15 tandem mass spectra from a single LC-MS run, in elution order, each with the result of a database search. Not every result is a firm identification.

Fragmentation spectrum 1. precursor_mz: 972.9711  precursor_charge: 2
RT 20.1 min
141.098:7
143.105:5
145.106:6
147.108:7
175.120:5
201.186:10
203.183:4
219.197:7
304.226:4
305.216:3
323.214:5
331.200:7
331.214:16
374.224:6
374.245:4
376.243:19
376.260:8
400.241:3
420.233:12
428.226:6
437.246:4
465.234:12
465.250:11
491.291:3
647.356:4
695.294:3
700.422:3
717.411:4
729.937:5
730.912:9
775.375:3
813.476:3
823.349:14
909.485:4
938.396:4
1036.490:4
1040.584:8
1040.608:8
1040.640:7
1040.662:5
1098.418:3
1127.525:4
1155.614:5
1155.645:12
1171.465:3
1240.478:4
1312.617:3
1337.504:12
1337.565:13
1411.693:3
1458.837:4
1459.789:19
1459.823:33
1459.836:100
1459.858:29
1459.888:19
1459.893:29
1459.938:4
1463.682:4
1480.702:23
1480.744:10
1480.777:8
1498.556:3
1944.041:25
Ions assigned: 175.120 [y1], 331.214 [y3], 775.375 [y8], 1036.490 [y10], 1312.617 [y12], 1480.702 [y14], 465.250 [b1], 909.485 [b5], 428.226 [y4-H2O], 1463.682 [y14-NH3], 437.246 [a1], 305.216 [intact tag]
Proposed sequence: [+304.2054]-C[+57.0215]PAYINFGSQGN[+0.9840]GVR
Confidence in the match: tentative, 60%
Runners-up: none close

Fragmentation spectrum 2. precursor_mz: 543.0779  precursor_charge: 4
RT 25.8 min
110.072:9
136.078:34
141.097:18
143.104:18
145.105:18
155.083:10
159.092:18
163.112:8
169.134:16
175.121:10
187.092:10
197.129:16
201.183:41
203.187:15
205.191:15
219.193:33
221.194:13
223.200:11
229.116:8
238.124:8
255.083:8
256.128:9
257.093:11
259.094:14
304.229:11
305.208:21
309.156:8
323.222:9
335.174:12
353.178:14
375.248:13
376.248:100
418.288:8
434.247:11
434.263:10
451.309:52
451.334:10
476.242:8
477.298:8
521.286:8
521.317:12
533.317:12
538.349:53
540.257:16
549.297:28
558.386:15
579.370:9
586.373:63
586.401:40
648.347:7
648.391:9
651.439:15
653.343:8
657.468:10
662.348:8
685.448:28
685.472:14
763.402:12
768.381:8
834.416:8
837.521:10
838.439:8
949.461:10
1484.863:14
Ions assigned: 451.309 [y1], 538.349 [y2], 651.439 [y3], 1484.863 [y12], 376.248 [b1], 685.448 [b4], 521.317 [y2-NH3], 558.386 [a3], 256.128 [internal PGT], 353.178 [internal PPGT], 549.297 [internal PPGTPV]
Proposed sequence: [+304.2054]-APLVPPGTPVVN[+0.9840]ALSK[+304.2054]
Confidence in the match: speculative, 35%
Runners-up: [+304.2054]-APLVPPGTPVVNALSK[+304.2054] via the M+1 peak (speculative, 20%)
The extra dalton could be deamidation or an isotope peak.

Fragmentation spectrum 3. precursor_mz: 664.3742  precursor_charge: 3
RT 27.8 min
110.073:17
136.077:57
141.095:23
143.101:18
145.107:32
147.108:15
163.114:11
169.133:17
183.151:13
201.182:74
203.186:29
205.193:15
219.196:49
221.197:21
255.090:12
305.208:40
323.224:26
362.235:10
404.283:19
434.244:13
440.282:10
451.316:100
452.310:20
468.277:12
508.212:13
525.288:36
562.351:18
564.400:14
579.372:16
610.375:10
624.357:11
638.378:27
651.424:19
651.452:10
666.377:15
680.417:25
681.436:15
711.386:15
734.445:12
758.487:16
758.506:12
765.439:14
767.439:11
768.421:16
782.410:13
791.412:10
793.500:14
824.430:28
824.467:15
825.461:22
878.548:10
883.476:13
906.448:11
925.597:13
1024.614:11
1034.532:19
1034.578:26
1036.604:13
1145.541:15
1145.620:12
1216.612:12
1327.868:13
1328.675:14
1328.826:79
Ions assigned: 451.316 [y1], 579.372 [y2], 680.417 [y3], 793.500 [y4], 468.277 [b1], 525.288 [b2], 638.378 [b3], 767.439 [b4], 824.430 [b5], 1034.578 [b7], 562.351 [y2-NH3], 440.282 [a1], 610.375 [a3], 136.077 [Y immonium], 305.208 [intact tag]
Proposed sequence: [+304.2054]-YGIEGPIYLTQK[+304.2054] via the M+1 peak
Confidence in the match: firm, 99%
Runners-up: none close
Molecular formula: C79[13C]14H148N20[15N]2O25
Calculated monoisotopic mass: 1989.1396 Da
From protein: Exosome complex exonuclease RRP44 homolog A (Ahy_B10g100357, A0A444WWE1)

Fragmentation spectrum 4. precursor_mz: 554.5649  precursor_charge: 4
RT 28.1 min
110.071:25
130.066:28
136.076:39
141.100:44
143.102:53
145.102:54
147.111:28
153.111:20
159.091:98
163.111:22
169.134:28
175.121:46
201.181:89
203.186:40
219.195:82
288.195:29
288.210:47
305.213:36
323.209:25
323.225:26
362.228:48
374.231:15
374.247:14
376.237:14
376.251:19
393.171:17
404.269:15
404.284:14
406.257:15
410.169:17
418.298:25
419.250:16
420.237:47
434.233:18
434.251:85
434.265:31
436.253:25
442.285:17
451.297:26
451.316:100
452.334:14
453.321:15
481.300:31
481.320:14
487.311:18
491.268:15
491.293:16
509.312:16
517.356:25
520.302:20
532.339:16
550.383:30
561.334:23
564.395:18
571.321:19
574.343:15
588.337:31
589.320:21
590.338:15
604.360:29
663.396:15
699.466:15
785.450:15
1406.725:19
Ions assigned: 451.316 [y1], 550.383 [y2], 420.237 [y5++], 520.302 [y7++], 376.251 [b1], 491.268 [b2], 604.360 [b3], 305.213 [intact tag]
Proposed sequence: [+304.2054]-ADLLTQTAGLSSSDVK[+304.2054] via the M+1 peak
Confidence in the match: tentative, 55%
Runners-up: none close

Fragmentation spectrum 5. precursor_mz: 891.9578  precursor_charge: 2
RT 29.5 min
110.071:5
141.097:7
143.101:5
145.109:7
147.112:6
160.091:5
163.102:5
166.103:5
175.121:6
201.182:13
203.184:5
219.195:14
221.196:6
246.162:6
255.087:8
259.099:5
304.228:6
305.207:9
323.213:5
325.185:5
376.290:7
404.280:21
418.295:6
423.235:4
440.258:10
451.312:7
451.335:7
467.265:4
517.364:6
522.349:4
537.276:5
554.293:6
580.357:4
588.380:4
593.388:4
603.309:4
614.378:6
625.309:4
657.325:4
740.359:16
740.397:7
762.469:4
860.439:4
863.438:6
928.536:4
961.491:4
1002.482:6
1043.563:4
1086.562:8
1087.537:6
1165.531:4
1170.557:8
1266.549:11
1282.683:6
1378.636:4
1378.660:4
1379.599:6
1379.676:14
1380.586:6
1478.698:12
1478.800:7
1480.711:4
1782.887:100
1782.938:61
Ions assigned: 175.121 [y1], 440.258 [y4], 740.359 [y7], 1002.482 [y9], 1165.531 [y10], 1379.676 [y12], 404.280 [b1], 517.364 [b2], 928.536 [b5], 1043.563 [b6], 423.235 [y4-NH3], 537.276 [y5-NH3], 376.290 [a1], 1782.938 [precursor]
Proposed sequence: [+304.2054]-VLTYFN[+0.9840]GENPPAR
Confidence in the match: firm, 99%
Runners-up: none close
Molecular formula: C74[13C]7H123N20[15N]O24
Calculated monoisotopic mass: 1781.9255 Da
From protein: Uncharacterized protein (Ahy_B09g099951, A0A444XVD7)

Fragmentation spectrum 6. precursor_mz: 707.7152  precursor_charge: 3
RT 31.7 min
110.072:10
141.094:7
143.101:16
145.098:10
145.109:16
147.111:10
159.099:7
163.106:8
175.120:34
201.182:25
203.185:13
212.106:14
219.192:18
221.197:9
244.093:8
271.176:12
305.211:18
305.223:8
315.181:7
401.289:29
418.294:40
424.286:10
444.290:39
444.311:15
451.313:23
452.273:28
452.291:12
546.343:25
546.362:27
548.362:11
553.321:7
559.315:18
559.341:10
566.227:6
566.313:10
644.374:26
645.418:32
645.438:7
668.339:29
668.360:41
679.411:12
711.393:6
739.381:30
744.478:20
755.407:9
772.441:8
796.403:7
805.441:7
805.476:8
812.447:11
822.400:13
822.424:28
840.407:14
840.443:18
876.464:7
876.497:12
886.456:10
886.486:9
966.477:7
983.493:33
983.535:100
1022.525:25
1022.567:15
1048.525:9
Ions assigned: 175.120 [y1], 444.290 [y4], 559.315 [y5], 805.441 [y7], 876.497 [y8], 1048.525 [y10], 418.294 [b1], 546.362 [b2], 645.418 [b3], 744.478 [b4], 271.176 [y2-NH3], 244.093 [internal GN[+0.9840]A], 305.211 [intact tag]
Proposed sequence: [+304.2054]-IQVVNSQGN[+0.9840]AVFN[+0.9840]GVLR
Confidence in the match: tentative, 50%
Runners-up: [+304.2054]-IQVVN[+0.9840]SQGNAVFN[+0.9840]GVLR (speculative, 30%); [+304.2054]-IQVVNSQ[+0.9840]GNAVFN[+0.9840]GVLR (speculative, 10%)
The site of the modification is ambiguous.

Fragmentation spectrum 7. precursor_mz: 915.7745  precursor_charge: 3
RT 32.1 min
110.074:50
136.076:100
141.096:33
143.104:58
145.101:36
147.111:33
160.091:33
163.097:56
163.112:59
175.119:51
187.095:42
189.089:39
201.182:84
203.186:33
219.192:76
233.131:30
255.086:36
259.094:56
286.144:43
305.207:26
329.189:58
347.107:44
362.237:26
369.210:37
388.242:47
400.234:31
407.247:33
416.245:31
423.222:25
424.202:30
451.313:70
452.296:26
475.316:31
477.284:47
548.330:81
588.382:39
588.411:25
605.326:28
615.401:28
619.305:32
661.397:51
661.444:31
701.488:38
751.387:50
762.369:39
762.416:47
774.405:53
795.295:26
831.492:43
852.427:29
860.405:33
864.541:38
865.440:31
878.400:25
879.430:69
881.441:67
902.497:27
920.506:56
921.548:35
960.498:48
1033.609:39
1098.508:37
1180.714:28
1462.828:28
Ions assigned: 451.313 [y1], 774.405 [y3], 548.330 [b3], 1033.609 [b8], 831.492 [b6-H2O], 136.076 [Y immonium]
Proposed sequence: [+304.2054]-TAALSTALFNDGASC[+57.0215]GEC[+57.0215]YK[+304.2054] via the M+1 peak
Confidence in the match: speculative, 20%
Runners-up: [+304.2054]-TAALSTALFN[+0.9840]DGASC[+57.0215]GEC[+57.0215]YK[+304.2054] (speculative, 10%)
The extra dalton could be deamidation or an isotope peak.

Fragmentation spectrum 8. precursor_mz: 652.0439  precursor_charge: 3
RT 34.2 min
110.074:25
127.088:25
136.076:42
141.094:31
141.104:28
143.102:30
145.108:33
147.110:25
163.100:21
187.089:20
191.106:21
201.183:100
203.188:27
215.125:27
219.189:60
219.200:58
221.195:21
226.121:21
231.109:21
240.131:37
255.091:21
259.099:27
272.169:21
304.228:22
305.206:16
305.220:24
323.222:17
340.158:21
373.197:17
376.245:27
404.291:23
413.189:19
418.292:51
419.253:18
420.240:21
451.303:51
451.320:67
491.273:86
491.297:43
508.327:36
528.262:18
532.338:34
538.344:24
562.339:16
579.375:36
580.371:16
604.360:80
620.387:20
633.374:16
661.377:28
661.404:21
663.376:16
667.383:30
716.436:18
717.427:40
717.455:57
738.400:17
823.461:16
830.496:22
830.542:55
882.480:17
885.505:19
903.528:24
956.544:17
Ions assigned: 451.320 [y1], 580.371 [y2], 667.383 [y3], 885.505 [y5], 956.544 [y6], 376.245 [b1], 491.273 [b2], 604.360 [b3], 717.455 [b4], 830.542 [b5], 562.339 [y2-H2O]
Proposed sequence: [+304.2054]-AN[+0.9840]IILPAAAFSEK[+304.2054]
Confidence in the match: firm, 99%
Runners-up: none close
Molecular formula: C76[13C]14H148N20[15N]2O25
Calculated monoisotopic mass: 1953.1396 Da

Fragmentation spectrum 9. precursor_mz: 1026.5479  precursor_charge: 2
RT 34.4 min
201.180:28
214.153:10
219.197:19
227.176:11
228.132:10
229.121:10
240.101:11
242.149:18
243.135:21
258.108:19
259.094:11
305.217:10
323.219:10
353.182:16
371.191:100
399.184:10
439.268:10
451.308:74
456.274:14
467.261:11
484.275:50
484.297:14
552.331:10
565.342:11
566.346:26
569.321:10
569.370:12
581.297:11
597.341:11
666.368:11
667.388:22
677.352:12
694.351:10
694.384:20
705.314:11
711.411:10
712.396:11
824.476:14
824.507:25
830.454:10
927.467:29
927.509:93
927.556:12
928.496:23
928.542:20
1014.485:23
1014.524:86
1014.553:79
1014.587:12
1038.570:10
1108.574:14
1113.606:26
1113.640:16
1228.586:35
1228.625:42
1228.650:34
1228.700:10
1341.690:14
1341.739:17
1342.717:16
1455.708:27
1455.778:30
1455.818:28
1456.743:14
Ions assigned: 566.346 [y2], 667.388 [y3], 830.454 [y4], 927.509 [y5], 1014.553 [y6], 1113.606 [y7], 1228.625 [y8], 1341.739 [y9], 1455.778 [y10], 243.135 [b2], 371.191 [b3], 484.275 [b4], 711.411 [b6], 824.476 [b7], 1038.570 [b9], 353.182 [b3-H2O], 694.384 [b6-NH3], 1108.574 [b10-NH3], 214.153 [internal QL-CO], 227.176 [internal LL], 228.132 [internal LN], 242.149 [internal QL], 258.108 [internal EQ], 399.184 [internal DVSP]
Proposed sequence: LEQLLNLDVSPYTDK[+304.2054]
Confidence in the match: firm, 99%
Runners-up: none close
Molecular formula: C85[13C]7H150N21[15N]O30
Calculated monoisotopic mass: 2051.1093 Da

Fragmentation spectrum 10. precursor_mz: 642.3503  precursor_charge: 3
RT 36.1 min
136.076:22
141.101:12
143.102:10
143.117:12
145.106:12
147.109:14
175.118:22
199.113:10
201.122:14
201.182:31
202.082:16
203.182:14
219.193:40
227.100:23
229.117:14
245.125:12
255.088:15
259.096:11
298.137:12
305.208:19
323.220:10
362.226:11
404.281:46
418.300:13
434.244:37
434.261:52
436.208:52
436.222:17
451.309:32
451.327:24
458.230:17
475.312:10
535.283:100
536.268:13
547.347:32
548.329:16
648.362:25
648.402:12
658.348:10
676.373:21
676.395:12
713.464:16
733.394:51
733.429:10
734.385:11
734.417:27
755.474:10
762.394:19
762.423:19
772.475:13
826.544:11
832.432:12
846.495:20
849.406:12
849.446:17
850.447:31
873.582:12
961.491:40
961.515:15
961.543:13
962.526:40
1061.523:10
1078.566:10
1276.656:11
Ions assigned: 175.118 [y1], 436.222 [y4], 535.283 [y5], 648.362 [y6], 762.423 [y7], 849.446 [y8], 962.526 [y9], 434.261 [b1], 547.347 [b2], 676.373 [b3], 733.394 [b4], 846.495 [b5], 961.515 [b6], 245.125 [y2-NH3], 832.432 [y8-NH3], 850.447 [y8 13C]
Proposed sequence: [+304.2054]-ELEGIDLSNIVSSSR via the M+2 peak
Confidence in the match: firm, 99%
Runners-up: none close
Molecular formula: C74[13C]7H139N22[15N]O30
Calculated monoisotopic mass: 1922.0263 Da

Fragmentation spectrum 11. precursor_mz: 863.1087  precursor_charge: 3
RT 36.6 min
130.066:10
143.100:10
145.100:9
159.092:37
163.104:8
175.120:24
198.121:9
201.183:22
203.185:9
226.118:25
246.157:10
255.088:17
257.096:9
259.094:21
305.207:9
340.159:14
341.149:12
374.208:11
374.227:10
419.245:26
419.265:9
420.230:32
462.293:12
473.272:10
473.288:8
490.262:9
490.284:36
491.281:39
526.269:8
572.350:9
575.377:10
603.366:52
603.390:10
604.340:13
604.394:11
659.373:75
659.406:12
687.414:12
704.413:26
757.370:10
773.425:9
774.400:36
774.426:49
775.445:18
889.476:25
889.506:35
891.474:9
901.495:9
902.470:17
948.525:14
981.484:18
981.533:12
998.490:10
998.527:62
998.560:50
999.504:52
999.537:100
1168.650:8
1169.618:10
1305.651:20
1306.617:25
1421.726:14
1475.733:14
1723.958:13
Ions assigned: 175.120 [y1], 246.157 [y2], 374.208 [y3], 473.288 [y4], 572.350 [y5], 659.373 [y6], 774.400 [y7], 902.470 [y8], 999.537 [y9], 1169.618 [y11], 490.284 [b2], 603.366 [b3], 704.413 [b4], 889.506 [b6], 1305.651 [b9], 1475.733 [b11], 757.370 [y7-NH3], 473.272 [b2-NH3], 462.293 [a2], 575.377 [a3], 198.121 [internal PQ-CO], 226.118 [internal PQ], 159.092 [W immonium]
Proposed sequence: [+304.2054]-NAITANWDDIGIPQN[+0.9840]SVVQAR
Confidence in the match: fair, 70%
Runners-up: [+304.2054]-NAITANWDDIGIPQ[+0.9840]NSVVQAR (speculative, 20%); [+304.2054]-NAITANWDDIGIPQNSVVQAR via the M+1 peak (speculative, 5%)

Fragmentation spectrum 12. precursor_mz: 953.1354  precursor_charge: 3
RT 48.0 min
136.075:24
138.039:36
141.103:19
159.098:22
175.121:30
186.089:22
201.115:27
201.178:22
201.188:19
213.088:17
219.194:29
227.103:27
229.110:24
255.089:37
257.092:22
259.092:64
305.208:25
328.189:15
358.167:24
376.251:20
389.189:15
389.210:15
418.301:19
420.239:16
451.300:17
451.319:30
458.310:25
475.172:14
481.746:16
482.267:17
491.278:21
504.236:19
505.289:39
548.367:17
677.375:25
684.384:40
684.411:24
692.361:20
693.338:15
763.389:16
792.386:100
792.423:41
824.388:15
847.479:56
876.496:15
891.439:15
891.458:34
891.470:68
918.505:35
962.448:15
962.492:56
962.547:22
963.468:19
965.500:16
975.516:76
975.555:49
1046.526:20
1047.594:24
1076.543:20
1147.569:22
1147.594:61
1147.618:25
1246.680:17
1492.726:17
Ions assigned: 451.319 [y1], 876.496 [y6], 376.251 [b1], 491.278 [b2], 692.361 [b4], 763.389 [b5], 891.439 [b7], 962.492 [b8]
Proposed sequence: [+304.2054]-AN[+0.9840]SNAGAAPMMDLLDGFGPSPSK[+304.2054]
Confidence in the match: fair, 65%
Runners-up: none close

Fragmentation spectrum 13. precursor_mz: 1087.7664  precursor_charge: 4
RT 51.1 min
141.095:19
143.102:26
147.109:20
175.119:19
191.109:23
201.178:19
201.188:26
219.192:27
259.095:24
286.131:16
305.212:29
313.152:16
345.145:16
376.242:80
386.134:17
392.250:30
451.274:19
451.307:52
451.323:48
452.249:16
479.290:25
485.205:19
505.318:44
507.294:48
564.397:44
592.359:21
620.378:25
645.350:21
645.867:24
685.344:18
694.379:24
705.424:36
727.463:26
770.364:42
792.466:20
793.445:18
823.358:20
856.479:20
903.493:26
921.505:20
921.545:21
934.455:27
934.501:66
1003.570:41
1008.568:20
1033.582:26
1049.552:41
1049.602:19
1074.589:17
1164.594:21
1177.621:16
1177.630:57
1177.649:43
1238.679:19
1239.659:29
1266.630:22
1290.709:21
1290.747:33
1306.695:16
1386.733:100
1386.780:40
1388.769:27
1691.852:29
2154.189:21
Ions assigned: 451.323 [y1], 564.397 [y2], 727.463 [y3], 1003.570 [y5], 1074.589 [y6], 645.350 [y8++], 1386.733 [y9], 392.250 [b1], 505.318 [b2], 592.359 [b3], 792.466 [b5], 921.505 [b6], 1049.552 [b7], 1177.630 [b8], 1290.709 [b9], 903.493 [b6-H2O], 305.212 [intact tag]
Proposed sequence: [+304.2054]-SISLSEQQLVDC[+57.0215]AGAFN[+0.9840]NYGC[+57.0215]N[+0.9840]GGLPSQAFEYIK[+304.2054]
Confidence in the match: speculative, 35%
Runners-up: [+304.2054]-SISLSEQQLVDC[+57.0215]AGAFNN[+0.9840]YGC[+57.0215]N[+0.9840]GGLPSQAFEYIK[+304.2054] (speculative, 35%); [+304.2054]-SISLSEQQLVDC[+57.0215]AGAFN[+0.9840]N[+0.9840]YGC[+57.0215]NGGLPSQAFEYIK[+304.2054] (speculative, 5%); [+304.2054]-SISLSEQQLVDC[+57.0215]AGAFN[+0.9840]NYGC[+57.0215]NGGLPSQAFEYIK[+304.2054] via the M+1 peak (speculative, 5%)

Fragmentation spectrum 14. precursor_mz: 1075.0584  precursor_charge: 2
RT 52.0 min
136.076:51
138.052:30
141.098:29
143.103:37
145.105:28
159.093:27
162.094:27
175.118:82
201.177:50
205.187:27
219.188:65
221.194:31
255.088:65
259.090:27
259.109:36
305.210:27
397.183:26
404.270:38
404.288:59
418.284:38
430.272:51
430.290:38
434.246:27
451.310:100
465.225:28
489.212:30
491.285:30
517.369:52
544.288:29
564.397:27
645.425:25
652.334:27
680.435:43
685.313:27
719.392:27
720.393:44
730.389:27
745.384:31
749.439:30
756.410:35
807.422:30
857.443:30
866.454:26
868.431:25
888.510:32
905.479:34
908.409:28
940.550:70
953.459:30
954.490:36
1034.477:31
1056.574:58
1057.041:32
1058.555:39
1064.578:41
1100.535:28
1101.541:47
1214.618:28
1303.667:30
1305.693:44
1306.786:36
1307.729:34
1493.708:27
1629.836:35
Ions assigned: 451.310 [y1], 756.410 [y4], 491.285 [b1], 719.392 [b3], 305.210 [intact tag]
Proposed sequence: [+304.2054]-WLN[+0.9840]GEEFIVSSMK[+304.2054]
Confidence in the match: tentative, 55%
Runners-up: [+304.2054]-VLNSESIGNRFRHC[+57.0215]R (speculative, 5%)
Another sequence also explains some of the peaks.

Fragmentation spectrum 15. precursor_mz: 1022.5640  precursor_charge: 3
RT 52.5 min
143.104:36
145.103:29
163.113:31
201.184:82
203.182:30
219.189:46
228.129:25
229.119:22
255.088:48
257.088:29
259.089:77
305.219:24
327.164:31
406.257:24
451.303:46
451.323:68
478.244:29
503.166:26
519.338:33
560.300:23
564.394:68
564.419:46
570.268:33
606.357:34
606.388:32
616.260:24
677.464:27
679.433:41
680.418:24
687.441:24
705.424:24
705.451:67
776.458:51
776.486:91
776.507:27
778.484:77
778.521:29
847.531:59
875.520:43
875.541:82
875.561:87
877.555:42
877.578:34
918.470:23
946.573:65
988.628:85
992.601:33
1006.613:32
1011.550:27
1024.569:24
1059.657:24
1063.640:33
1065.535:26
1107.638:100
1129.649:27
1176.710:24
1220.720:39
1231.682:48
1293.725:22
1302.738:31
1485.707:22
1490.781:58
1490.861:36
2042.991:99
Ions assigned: 1063.640 [y7], 406.257 [b1], 519.338 [b2], 606.388 [b3], 705.451 [b4], 776.486 [b5], 875.541 [b6], 988.628 [b7], 1490.781 [b12], 687.441 [b4-H2O]
Proposed sequence: [+304.2054]-TLSVAVINESGDINTIADVVDLK[+304.2054]A
Confidence in the match: good, 90%
Runners-up: none close
Molecular formula: C120[13C]14H229N33[15N]2O45
Calculated monoisotopic mass: 3064.7117 Da
From protein: Galactose-binding lectin (DS421_19g665060, A0A6B9VBU0)
Cleavage: one end was not made by the enzyme

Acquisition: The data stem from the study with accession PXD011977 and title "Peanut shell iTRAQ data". The material is from Arachis hypogaea. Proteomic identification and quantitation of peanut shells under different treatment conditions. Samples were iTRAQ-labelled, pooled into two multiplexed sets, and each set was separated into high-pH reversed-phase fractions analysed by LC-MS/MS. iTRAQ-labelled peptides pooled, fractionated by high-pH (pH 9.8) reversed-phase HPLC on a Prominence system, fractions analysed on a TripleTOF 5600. The sample: run type: fraction series; material: shell; extract: high-pH reversed-phase peptide fraction; itraq channels: mixed treatment conditions. enzyme=trypsin. For these measurements the instrument was TripleTOF 5600.